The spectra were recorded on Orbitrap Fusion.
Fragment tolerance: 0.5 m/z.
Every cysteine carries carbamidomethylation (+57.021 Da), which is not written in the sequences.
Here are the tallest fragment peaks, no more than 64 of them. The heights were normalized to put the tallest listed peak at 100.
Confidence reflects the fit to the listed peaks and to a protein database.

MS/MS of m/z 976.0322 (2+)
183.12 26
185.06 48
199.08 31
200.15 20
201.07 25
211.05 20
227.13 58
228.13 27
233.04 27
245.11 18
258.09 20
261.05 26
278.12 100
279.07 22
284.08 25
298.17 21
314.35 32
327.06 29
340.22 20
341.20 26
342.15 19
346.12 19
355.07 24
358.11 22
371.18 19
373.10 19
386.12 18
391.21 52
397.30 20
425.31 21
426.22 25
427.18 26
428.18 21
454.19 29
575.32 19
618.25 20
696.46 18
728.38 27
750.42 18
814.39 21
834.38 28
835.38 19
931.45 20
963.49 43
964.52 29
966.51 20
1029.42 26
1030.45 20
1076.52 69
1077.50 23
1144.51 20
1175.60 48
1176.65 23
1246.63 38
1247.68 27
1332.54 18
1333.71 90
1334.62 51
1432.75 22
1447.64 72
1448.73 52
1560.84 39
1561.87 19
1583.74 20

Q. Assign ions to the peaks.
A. y1 (185.06), b2-NH3 (261.05), b2 (278.12), y2 (298.17), b3-H2O (373.10), b3 (391.21), y3-H2O (427.18), b5 (618.25), y6 (834.38), y6 isotope (835.38), y7 (963.49), y7 isotope (964.52), y8 (1076.52), y8 isotope (1077.50), y9 (1175.60), y9 isotope (1176.65), y10 (1246.63), y10 isotope (1247.68), y11 (1333.71), y11 isotope (1334.62), y12 (1447.64), y12 isotope (1448.73), y13 (1560.84), y13 isotope (1561.87)

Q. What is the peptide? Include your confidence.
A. YNLLNSAVIELFEFIR(+10) (confident)

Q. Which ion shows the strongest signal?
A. The peak at m/z 278.12 belongs to b2, i.e. the first 2 residues (YN), charge 1+.

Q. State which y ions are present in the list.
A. y1, y2, y6, y7, y8, y9, y10, y11, y12 and y13.

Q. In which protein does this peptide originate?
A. Serine/threonine-protein phosphatase 4 regulatory subunit 3B (PPP4R3B, Q5MIZ7), residues 629 to 644.